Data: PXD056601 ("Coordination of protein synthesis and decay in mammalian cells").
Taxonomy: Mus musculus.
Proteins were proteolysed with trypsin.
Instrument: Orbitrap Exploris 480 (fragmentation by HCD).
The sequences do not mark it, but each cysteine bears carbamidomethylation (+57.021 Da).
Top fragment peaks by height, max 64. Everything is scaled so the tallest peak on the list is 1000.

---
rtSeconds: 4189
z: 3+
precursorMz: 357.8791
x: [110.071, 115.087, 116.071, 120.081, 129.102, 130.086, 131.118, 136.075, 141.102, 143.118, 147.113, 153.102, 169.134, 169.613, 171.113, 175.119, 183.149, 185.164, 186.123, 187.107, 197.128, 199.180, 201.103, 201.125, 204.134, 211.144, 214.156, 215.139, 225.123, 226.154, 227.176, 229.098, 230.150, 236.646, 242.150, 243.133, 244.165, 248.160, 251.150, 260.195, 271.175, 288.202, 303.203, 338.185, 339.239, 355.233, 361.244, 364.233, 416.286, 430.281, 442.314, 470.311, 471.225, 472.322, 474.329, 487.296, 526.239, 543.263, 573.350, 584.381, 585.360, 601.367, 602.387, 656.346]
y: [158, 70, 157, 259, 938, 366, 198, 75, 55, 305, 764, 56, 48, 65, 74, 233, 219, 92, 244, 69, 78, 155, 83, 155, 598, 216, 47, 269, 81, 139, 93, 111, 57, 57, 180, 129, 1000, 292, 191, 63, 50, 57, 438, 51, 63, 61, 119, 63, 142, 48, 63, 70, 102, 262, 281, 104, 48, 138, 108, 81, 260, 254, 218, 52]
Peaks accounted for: 147.11 -> y1 +K | 204.13 -> y2 +G | 303.20 -> y3 +V | 416.29 -> y4 +I | 186.12 -> b2 +GK | 543.26 -> b5 +PME | 656.35 -> b6 +L | 129.10 -> y1-H2O | 130.09 -> y1-NH3 | 187.11 -> y2-NH3 | 471.23 -> internal PMEL
Matches:
1. GKPMELIVGK	0.99
PTMs: none; Chemical formula: C48H86N12O13S; Calculated mass: 1070.6158 Da; Error: -0.3 ppm; Explained intensity: 33%; Backbone bonds with an ion: 6 of 9; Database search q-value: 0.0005; Protein match: AH receptor-interacting protein (Aip, O08915); Position in protein: 57-66; Species: Mus musculus; Precursor neutral mass: 1070.615 Da; Order taken from the database: G1-K2, P3-E5